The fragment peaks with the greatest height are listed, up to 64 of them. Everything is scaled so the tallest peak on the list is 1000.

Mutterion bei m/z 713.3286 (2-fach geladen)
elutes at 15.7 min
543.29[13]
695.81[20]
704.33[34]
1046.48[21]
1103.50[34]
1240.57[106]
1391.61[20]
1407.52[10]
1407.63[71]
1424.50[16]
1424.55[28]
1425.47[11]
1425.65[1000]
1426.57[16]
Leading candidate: GQHGSGSGQSPSPSR, probability 90%
PTMs: none; Elemental formula: C55H88N22O23; Calculated mass: 1424.6393 Da; Mass error: +2.4 ppm; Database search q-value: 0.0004; Protein: Hornerin (HRNR, Q86YZ3); Species: Homo sapiens; Precursor neutral mass: 1424.643 Da; Peptide ends: one end was not made by the enzyme
Ion assignments: 543.29: y5; 1046.48: y11; 1103.50: y12; 1240.57: y13; 704.33: parent-18^2+; 1425.65: parent

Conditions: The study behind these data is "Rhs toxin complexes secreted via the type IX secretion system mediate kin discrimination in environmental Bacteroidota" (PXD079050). The origin of the sample is Chryseobacterium nematophagum. Conditions of this sample: material: culture supernatant (secreted proteins); time: overnight culture; extract: TCA precipitation. The protease used was trypsin. Instrument of acquisition: timsTOF HT.